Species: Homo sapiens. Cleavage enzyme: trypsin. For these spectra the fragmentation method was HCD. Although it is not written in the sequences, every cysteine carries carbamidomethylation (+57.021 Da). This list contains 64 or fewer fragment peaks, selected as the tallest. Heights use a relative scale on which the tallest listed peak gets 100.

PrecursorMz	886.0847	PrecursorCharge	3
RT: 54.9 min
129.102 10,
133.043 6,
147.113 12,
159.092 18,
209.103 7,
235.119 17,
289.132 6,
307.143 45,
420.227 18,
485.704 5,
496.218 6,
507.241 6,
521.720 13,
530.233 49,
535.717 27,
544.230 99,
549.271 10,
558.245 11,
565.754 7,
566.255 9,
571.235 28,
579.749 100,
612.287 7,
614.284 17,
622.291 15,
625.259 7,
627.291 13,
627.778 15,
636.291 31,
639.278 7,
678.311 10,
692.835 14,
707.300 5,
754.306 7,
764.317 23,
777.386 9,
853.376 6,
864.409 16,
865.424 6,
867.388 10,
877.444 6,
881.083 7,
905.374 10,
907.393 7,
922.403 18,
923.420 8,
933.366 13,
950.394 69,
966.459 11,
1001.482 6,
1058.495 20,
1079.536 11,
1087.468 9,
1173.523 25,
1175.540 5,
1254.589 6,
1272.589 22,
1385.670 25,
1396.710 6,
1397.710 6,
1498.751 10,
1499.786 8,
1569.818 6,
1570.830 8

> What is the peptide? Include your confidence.
#1 [Carbamyl]-RCEAFGWHAIIVDGHSVEELCK, probability 99%

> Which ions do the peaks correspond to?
{"y1 +K": 147.11, "y2 +C": 307.14, "y3 +L": 420.23, "y4 +E": 549.27, "y5 +E": 678.31, "y6 +V": 777.39, "y7 +S": 864.41, "y8 +H": 1001.48, "y9 +G": 1058.50, "y10 +D": 1173.52, "y11 +V": 1272.59, "y12 +I": 1385.67, "y13 +I": 1498.75, "b5": 707.30, "b6 +G": 764.32, "b7 +W": 950.39, "b8 +H": 1087.47, "b8(2+)": 544.23, "b9(2+) +A": 579.75, "b10(2+) +I": 636.29, "b11(2+) +I": 692.84, "b20(2+)": 1175.54, "y1-H2O": 129.10, "y2-H2O": 289.13, "y11-H2O": 1254.59, "b7-NH3": 933.37, "b8-NH3(2+)": 535.72, "b9-NH3(2+)": 571.24, "b10-H2O(2+)": 627.29, "b10-NH3(2+)": 627.78, "a7": 922.40, "internal HA": 209.10, "C(cam) immonium": 133.04, "W immonium": 159.09}